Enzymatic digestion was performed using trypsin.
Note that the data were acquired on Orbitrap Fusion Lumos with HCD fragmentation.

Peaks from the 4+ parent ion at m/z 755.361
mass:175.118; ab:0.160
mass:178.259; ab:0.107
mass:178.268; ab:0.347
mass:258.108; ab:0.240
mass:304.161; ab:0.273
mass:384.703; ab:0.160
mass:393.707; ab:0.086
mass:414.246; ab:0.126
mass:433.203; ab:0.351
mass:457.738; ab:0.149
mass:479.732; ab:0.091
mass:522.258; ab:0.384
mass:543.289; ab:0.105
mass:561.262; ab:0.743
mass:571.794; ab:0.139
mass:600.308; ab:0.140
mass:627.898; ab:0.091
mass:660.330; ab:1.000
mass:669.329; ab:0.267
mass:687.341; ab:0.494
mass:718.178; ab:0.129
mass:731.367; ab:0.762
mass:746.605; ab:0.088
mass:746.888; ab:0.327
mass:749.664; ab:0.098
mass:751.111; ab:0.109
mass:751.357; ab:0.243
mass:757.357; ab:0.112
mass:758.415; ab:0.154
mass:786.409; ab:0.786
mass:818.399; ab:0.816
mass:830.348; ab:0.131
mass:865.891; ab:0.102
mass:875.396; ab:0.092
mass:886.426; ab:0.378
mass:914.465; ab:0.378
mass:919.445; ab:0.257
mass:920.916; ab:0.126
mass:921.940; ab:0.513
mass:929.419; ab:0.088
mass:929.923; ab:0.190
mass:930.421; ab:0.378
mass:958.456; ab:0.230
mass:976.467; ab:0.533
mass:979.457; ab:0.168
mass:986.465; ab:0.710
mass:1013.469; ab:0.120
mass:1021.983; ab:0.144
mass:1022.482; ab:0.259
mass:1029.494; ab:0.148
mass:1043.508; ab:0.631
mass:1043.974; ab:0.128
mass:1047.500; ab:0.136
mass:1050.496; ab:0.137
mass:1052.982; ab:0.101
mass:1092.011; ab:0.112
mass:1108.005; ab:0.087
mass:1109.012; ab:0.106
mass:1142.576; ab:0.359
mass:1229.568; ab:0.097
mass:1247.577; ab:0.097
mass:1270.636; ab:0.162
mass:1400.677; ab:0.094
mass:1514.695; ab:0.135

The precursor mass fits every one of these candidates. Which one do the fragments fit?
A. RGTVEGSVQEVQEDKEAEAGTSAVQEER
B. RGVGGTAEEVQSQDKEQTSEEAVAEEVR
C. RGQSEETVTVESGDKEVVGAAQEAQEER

The peptide is RGTVEGSVQEVQEDKEAEAGTSAVQEER (A).

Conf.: high
Assigned peaks: 175.118 -> y1, 258.108 -> internal-QE, 304.161 -> y2, 384.703 -> b8-H2O 2+, 393.707 -> b8 2+, 414.246 -> b4, 433.203 -> y3, 457.738 -> b9 2+, 479.732 -> y9-H2O 2+, 522.258 -> b10 2+, 543.289 -> b5, 561.262 -> y4, 571.794 -> b11 2+, 600.308 -> b6, 660.330 -> y5, 669.329 -> b7-H2O, 687.341 -> b7, 731.367 -> y6, 758.415 -> a8, 786.409 -> b8, 818.399 -> y7, 865.891 -> y16-H2O 2+, 886.426 -> b16 2+, 914.465 -> b9, 919.445 -> y8, 921.940 -> b17 2+, 929.923 -> y17-H2O 2+, 930.421 -> y17-NH3 2+, 958.456 -> y9-H2O, 976.467 -> y9, 979.457 -> y18-H2O 2+, 986.465 -> b18 2+, 1013.469 -> b19-NH3 2+, 1021.983 -> b19 2+, 1022.482 -> b19 2+ 13C, 1029.494 -> y10-H2O, 1043.508 -> b10, 1043.974 -> y19-H2O 2+, 1047.500 -> y10, 1050.496 -> b20 2+, 1052.982 -> y19 2+, 1092.011 -> b21-H2O 2+, 1108.005 -> y20-H2O 2+, 1142.576 -> b11, 1247.577 -> y12, 1270.636 -> b12, 1514.695 -> b14